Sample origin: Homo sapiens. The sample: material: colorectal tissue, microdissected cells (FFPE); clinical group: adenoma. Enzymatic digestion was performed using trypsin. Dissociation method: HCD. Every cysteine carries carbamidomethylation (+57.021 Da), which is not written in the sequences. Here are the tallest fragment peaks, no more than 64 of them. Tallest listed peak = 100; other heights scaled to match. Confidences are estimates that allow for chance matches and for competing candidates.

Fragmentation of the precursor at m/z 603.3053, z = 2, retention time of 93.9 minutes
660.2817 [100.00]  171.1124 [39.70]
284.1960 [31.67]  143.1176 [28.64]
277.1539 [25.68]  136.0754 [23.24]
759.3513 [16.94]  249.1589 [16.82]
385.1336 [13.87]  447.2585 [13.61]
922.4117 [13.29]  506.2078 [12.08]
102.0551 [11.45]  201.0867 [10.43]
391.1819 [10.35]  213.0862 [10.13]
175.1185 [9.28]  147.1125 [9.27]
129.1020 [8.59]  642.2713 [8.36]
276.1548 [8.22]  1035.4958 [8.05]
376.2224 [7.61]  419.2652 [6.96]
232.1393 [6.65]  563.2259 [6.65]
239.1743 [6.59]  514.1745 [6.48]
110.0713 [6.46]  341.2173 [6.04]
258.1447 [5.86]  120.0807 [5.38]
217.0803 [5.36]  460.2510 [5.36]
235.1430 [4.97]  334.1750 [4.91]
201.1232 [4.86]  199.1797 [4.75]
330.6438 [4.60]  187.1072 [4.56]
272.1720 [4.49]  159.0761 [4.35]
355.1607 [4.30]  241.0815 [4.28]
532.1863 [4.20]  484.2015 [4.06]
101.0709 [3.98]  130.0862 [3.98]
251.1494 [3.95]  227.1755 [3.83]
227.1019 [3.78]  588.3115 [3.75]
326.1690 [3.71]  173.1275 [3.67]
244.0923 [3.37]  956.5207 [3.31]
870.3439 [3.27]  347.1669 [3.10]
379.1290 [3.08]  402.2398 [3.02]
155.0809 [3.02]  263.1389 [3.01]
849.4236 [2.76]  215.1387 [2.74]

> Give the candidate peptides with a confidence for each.
AVLYVPGN[Deamidated]DEK
Probability: 99%

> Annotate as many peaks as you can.
102.0551 immonium E | 129.1020 y1-H2O | 130.0862 y1-NH3 | 136.0754 immonium Y | 143.1176 a2 | 147.1125 y1 | 155.0809 internal PG | 171.1124 b2 | 235.1430 internal YV-CO | 249.1589 internal LY-CO | 258.1447 y2-H2O | 263.1389 internal YV | 276.1548 y2 | 277.1539 internal LY | 284.1960 b3 | 330.6438 y6 2+ | 376.2224 internal VLY | 385.1336 internal PGN[Deamidated]D | 391.1819 y3 | 419.2652 a4 | 447.2585 b4 | 506.2078 y4 | 514.1745 internal PGN[Deamidated]DE | 563.2259 y5 | 642.2713 y6-H2O | 660.2817 y6 | 759.3513 y7 | 922.4117 y8 | 1035.4958 y9

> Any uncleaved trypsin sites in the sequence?
The peptide contains none.

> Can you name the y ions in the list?
y1, y2, y3, y4, y5, y6, y7, y8 and y9.

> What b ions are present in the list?
b2, b3 and b4.

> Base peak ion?
mz=660.2817; ion=y6; description=the last 6 residues (PGNDEK), charge 1+